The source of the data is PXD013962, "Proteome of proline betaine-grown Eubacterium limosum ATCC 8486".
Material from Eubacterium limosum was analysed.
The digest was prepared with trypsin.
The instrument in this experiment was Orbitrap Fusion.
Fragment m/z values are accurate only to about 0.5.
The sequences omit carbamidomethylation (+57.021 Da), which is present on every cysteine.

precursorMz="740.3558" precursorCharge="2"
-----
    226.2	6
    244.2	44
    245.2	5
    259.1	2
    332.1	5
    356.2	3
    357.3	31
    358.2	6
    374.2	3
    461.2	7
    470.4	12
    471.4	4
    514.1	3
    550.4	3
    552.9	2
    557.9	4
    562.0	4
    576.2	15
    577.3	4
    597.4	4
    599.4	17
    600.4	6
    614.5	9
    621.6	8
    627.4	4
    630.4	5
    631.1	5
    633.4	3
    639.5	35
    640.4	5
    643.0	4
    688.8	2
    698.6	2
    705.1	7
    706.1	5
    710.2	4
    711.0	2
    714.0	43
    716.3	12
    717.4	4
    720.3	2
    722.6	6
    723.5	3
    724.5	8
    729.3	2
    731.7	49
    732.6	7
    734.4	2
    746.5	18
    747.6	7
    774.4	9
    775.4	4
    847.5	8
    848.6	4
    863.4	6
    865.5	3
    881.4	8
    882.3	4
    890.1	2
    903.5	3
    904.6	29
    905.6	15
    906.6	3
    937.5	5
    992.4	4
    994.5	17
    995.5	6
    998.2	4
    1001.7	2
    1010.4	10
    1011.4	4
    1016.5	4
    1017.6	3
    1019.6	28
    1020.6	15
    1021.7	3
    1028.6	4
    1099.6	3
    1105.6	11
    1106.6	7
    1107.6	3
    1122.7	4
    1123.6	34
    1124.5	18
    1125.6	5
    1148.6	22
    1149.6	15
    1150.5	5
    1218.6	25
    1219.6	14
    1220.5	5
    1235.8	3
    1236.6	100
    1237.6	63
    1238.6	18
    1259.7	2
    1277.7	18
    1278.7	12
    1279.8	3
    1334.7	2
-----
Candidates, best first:
1. AMEEDGTFELLPK, probability 0.99
Mods: none | Elemental formula: C65H102N14O23S | Calculated mass: 1478.6963 Da | Error: +0.5 ppm | Explained intensity: 72% | Species: Eubacterium limosum
Marked peaks: 1236.6 = b11; 1237.6 = b11 iso1; 731.7 = parent-H2O^2; 244.2 = y2; 639.5 = y11^2; 1123.6 = b10; 357.3 = y3; 904.6 = y8; 1019.6 = y9; 1218.6 = b11-H2O; 1148.6 = y10; 1124.5 = b10 iso1; 1277.7 = y11; 746.5 = y6; 599.4 = y5; 576.2 = b5; 1149.6 = y10 iso1; 905.6 = y8 iso1; 1020.6 = y9 iso1; 1219.6 = b11-H2O iso1; 716.3 = b7-H2O; 470.4 = y4; 1278.7 = y11 iso1; 1105.6 = b10-H2O; 1010.4 = b9; 881.4 = b8; 847.5 = y7; 461.2 = b4; 1106.6 = b10-H2O iso1; 747.6 = y6 iso1; 863.4 = b8-H2O; 358.2 = y3 iso1; 226.2 = y2-H2O; 600.4 = y5 iso1; 332.1 = b3; 577.3 = b5 iso1; 717.4 = b7-H2O iso1; 992.4 = b9-H2O; 848.6 = y7 iso1; 471.4 = y4 iso1; 882.3 = b8 iso1; 1011.4 = b9 iso1; 633.4 = b6; 734.4 = b7; 1259.7 = y11-H2O